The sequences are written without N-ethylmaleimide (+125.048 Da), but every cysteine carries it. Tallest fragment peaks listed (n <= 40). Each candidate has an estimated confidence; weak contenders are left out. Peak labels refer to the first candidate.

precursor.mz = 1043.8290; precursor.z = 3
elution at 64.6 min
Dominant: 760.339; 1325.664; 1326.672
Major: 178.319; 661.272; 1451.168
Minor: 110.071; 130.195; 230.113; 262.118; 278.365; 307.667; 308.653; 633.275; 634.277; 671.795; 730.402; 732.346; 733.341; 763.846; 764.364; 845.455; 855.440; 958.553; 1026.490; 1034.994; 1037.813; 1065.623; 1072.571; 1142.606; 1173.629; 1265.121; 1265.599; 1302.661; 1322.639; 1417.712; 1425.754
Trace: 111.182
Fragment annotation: y7 845.455, y9 1072.571, y10 1173.629, y11 1302.661, y12 1417.712, y22²⁺ 1265.121, y23²⁺ 1322.639, b2 230.113, b13²⁺ 671.795, b15²⁺ 763.846, y18-H2O²⁺ 1026.490, p-H2O³⁺ 1037.813, immonium H 110.071
Best candidate: TQAGQDGQHHPGQLAWDETNLSLNDLQR
Probability correct: 90%
Matched intensity: 21% | Precursor neutral mass: 3128.465 Da | Order taken from the database: T1-Q2, A3-Q5, G7-Q13, L14-A15, N20-L21, S22-R28

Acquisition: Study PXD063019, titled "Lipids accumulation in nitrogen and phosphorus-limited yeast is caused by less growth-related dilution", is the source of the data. Species in the dataset: Yarrowia lipolytica and Rhodotorula toruloides. Recorded for this sample: strain: IFO0880; material: cells; method: label-free data-dependent acquisition, Orbitrap Fusion Lumos. Protein digestion was performed with trypsin. Fragmentation by HCD.